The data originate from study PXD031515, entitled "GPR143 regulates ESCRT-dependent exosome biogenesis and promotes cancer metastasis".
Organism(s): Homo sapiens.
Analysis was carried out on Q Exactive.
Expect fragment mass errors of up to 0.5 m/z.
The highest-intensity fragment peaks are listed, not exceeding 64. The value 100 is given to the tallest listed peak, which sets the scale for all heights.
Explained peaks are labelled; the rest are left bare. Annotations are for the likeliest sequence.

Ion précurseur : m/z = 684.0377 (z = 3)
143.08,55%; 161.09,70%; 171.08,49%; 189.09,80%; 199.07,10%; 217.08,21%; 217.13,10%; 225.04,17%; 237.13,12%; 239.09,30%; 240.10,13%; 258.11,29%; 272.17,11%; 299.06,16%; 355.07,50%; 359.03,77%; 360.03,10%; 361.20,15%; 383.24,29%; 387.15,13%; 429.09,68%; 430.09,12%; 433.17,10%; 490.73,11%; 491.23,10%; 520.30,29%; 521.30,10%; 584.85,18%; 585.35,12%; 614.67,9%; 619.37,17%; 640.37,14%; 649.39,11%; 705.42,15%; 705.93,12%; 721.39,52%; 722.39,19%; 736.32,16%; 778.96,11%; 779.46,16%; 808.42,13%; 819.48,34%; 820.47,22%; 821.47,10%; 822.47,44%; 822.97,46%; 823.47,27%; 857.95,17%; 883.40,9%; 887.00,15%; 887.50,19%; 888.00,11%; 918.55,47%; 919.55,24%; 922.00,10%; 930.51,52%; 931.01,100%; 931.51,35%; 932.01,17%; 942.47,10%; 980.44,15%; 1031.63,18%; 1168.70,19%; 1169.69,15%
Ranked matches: no confident match
Observed mass: 2049.091 Da